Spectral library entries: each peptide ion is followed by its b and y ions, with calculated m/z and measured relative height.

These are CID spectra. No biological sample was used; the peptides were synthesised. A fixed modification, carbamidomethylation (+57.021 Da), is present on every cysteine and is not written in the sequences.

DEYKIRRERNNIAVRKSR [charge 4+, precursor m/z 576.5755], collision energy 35
175.119   171 (y1)
195.627   24 (y3^2+)
239.489   15 (y6^3+)
245.077   174 (b2)
262.151   91 (y2)
268.621   72 (b4^2+)
269.145   52 (b6^3+)
273.677   30 (y4^2+)
277.184   14 (y7^3+)
315.198   44 (y8^3+)
321.179   53 (b7^3+)
323.211   52 (y5^2+)
325.163   32 (b5^2+)
353.212   16 (y9^3+)
358.730   61 (y6^2+)
364.193   12 (b8^3+)
390.246   328 (y3)
403.214   60 (b6^2+)
408.140   90 (b3)
415.272   151 (y7^2+)
416.227   76 (b9^3+)
454.241   122 (b10^3+)
472.293   548 (y8^2+)
481.264   185 (b7^2+)
492.255   209 (b11^3+)
500.294   617 (y12^3+)
529.315   895 (y9^2+)
529.950   895 (b12^3+)
536.235   262 (b4)
546.347   999 (y4)
586.652   264 (b14^3+)
590.022   138 (y14^3+)
607.365   559 (y10^2+)
623.836   410 (b9^2+)
632.721   364 (y15^3+)
638.685   474 (b15^3+)
645.415   353 (y5)
680.858   359 (b10^2+)
681.384   753 (b16^3+)
687.075   510 (y16^3+)
716.453   985 (y6)
737.879   210 (b11^2+)
794.421   59 (b12^2+)
805.420   223 (b6)
829.537   89 (y7)
829.940   89 (b13^2+)
879.474   61 (b14^2+)
884.530   64 (y14^2+)
943.580   113 (y8)
957.524   27 (b15^2+)
961.521   296 (b7)
1021.572   15 (b16^2+)
1057.623   20 (y9)
1090.564   22 (b8)
1094.630   3 (y17^2+)
1213.724   4 (y10)

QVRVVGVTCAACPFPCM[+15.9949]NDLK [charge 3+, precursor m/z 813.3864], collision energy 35
245.137   6 (y4^2+)
260.197   51 (y2)
320.200   9 (b6^2+)
375.224   28 (y3)
384.235   62 (b3)
420.259   23 (b8^2+)
447.196   242 (y7^2+)
483.304   110 (b4)
489.267   102 (y4)
500.274   149 (b9^2+)
520.731   67 (y8^2+)
569.257   503 (y9^2+)
571.311   451 (b11^2+)
582.372   84 (b5)
636.302   154 (y5)
639.394   193 (b6)
649.272   515 (y10^2+)
651.326   549 (b12^2+)
684.791   168 (y11^2+)
720.309   122 (y12^2+)
738.462   522 (b7)
773.387   633 (b14^2+)
796.333   999 (y6)
800.325   45 (y13^2+)
839.510   43 (b8)
850.849   63 (y14^2+)
893.386   519 (y7)
900.383   30 (y15^2+)
901.929   30 (b16^2+)
928.894   42 (y16^2+)
975.446   56 (b17^2+)
978.428   41 (y17^2+)
999.540   64 (b9)
1040.454   122 (y8)
1070.578   78 (b10)
1089.981   89 (b19^2+)
1137.507   728 (y9)
1141.615   274 (b11)
1146.523   233 (b20^2+)
1155.547   52 (y20^2+)
1297.537   183 (y10)
1301.645   165 (b12)
1368.574   40 (y11)
1439.612   5 (y12)
1545.766   46 (b14)
1700.690   4 (y14)

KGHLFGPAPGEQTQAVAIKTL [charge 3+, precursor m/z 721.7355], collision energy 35
233.150   28 (y2)
237.668   1 (y4^2+)
273.186   1 (y5^2+)
292.171   1 (b5^2+)
323.183   3 (b3)
358.239   1 (y7^2+)
361.245   143 (y3)
369.208   2 (b7^2+)
404.727   11 (b8^2+)
422.269   3 (y8^2+)
436.267   6 (b4)
453.253   11 (b9^2+)
472.792   5 (y9^2+)
474.329   37 (y4)
481.764   8 (b10^2+)
536.822   5 (y10^2+)
545.366   80 (y5)
546.285   51 (b11^2+)
583.335   24 (b5)
601.343   9 (y11^2+)
610.315   66 (b12^2+)
640.357   20 (b6)
644.434   86 (y6)
660.838   86 (b13^2+)
678.380   246 (y13^2+)
715.471   9 (y7)
724.868   6 (b14^2+)
737.409   3 (b7)
760.386   202 (b15^2+)
762.425   9 (y15^2+)
790.936   12 (y16^2+)
808.446   140 (b8)
809.920   220 (b16^2+)
843.530   26 (y8)
845.439   322 (b17^2+)
864.470   11 (y17^2+)
901.981   999 (b18^2+)
921.012   5 (y18^2+)
944.578   37 (y9)
962.521   11 (b10)
966.029   309 (b19^2+)
989.541   5 (y19^2+)
1016.552   92 (b20^2+)
1018.052   37 (y20^2+)
1072.636   13 (y10)
1091.563   19 (b11)
1201.679   3 (y11)
1219.622   9 (b12)
1258.700   2 (y12)
1320.670   5 (b13)
1355.753   2 (y13)
1426.790   1 (y14)
1448.728   1 (b14)
1519.765   1 (b15)
1580.864   1 (y16)
1618.834   1 (b16)
1689.871   1 (b17)
1802.955   1 (b18)

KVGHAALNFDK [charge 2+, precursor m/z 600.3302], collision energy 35
228.171   49 (b2)
247.148   2 (b5^2+)
262.140   182 (y2)
285.192   28 (b3)
339.208   44 (b7^2+)
354.190   17 (y6^2+)
396.230   42 (b8^2+)
409.208   186 (y3)
422.251   260 (b4)
458.238   199 (y8^2+)
469.764   232 (b9^2+)
486.749   682 (y9^2+)
493.288   175 (b5)
523.251   291 (y4)
527.277   235 (b10^2+)
536.283   999 (y10^2+)
564.325   202 (b6)
636.335   158 (y5)
677.409   207 (b7)
707.372   454 (y6)
778.409   631 (y7)
791.452   165 (b8)
915.468   132 (y8)
938.521   189 (b9)
972.490   803 (y9)
1053.548   648 (b10)
1071.558   444 (y10)

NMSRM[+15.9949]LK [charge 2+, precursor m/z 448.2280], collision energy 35
147.113   321 (y1)
245.116   27 (b4^2+)
246.091   178 (b2)
260.197   113 (y2)
282.170   3 (y4^2+)
318.633   74 (b5^2+)
325.686   155 (y5^2+)
333.123   23 (b3)
375.175   86 (b6^2+)
391.207   591 (y6^2+)
489.224   71 (b4)
563.333   59 (y4)
636.259   225 (b5)
650.365   724 (y5)
749.343   999 (b6)
781.406   51 (y6)

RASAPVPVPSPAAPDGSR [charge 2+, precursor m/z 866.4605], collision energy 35
262.151   3 (y2)
315.178   9 (b3)
319.172   488 (y3)
386.215   24 (b4)
434.199   6 (y4)
438.259   2 (b9^2+)
477.736   11 (y10^2+)
481.775   1 (b10^2+)
483.267   10 (b5)
527.270   2 (y11^2+)
530.301   2 (b11^2+)
531.252   41 (y5)
575.796   6 (y12^2+)
582.336   97 (b6)
601.338   11 (b13^2+)
602.289   23 (y6)
625.330   1 (y13^2+)
673.326   7 (y7)
673.857   7 (y14^2+)
679.389   10 (b7)
707.378   1 (b15^2+)
709.375   3 (y15^2+)
752.891   12 (y16^2+)
770.379   45 (y8)
778.457   195 (b8)
779.405   58 (b17^2+)
788.410   1 (y17^2+)
875.510   4 (b9)
954.464   132 (y10)
962.542   72 (b10)
1053.532   10 (y11)
1059.595   4 (b11)
1130.632   48 (b12)
1150.585   159 (y12)
1201.669   180 (b13)
1249.654   14 (y13)
1298.722   9 (b14)
1346.706   99 (y14)
1413.749   999 (b15)
1417.743   26 (y15)
1470.770   8 (b16)
1504.775   21 (y16)
1557.802   41 (b17)
1575.812   54 (y17)

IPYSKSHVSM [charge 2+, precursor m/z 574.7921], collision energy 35
211.144   33 (b2)
237.090   81 (y2)
295.171   5 (b5^2+)
336.159   14 (y3)
344.676   3 (y6^2+)
374.207   19 (b3)
388.192   7 (y7^2+)
407.216   11 (b7^2+)
456.751   236 (b8^2+)
461.239   22 (b4)
469.724   119 (y8^2+)
473.218   18 (y4)
500.267   205 (b9^2+)
518.250   999 (y9^2+)
560.250   28 (y5)
589.334   14 (b5)
676.366   10 (b6)
688.345   29 (y6)
775.377   90 (y7)
813.425   36 (b7)
912.494   79 (b8)
938.440   151 (y8)
999.526   4 (b9)
1035.493   32 (y9)